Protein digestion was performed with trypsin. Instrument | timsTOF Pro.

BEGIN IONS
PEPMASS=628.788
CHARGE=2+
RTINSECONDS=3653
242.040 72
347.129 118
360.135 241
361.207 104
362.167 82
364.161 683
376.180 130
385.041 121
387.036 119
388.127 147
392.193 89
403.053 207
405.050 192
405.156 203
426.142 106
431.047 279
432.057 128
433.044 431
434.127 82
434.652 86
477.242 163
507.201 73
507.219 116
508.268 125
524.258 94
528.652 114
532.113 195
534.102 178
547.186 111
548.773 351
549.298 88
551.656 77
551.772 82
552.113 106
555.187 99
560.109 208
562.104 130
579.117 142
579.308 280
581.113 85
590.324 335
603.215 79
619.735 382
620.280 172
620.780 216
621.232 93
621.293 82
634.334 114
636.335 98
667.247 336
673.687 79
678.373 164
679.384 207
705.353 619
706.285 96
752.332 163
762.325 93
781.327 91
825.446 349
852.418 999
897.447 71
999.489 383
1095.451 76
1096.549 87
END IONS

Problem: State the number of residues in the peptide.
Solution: 10 residues long.

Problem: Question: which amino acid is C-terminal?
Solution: Lysine [K].

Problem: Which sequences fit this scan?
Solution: C(+57.02)PFFDILC(+57.02)GK, probability 0.99

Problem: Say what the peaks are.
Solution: y3 364.16 | y4 477.24 | y5 590.32 | y6 705.35 | y7 852.42 | y8 999.49 | y9 1096.55 | y9++ 548.77 | b3 405.16 | b5 667.25 | y3-NH3 347.13 | b6-H2O 762.33 | parent-NH3++ 620.28 | int. FDI 376.18 | int. PFF 392.19 | int. PFFD 507.22 | parent-NH3++ iso1 620.78

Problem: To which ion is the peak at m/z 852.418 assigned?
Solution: At m/z 852.418 the ion is y7, which denotes the last 7 residues (FDILCGK), charge 1+.

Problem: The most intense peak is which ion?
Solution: m/z 852.418 is assigned as y7, that is, the last 7 residues (FDILCGK), charge 1+.

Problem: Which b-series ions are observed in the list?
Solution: b3 and b5.

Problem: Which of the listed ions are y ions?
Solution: y3, y4, y5, y6, y7, y8 and y9.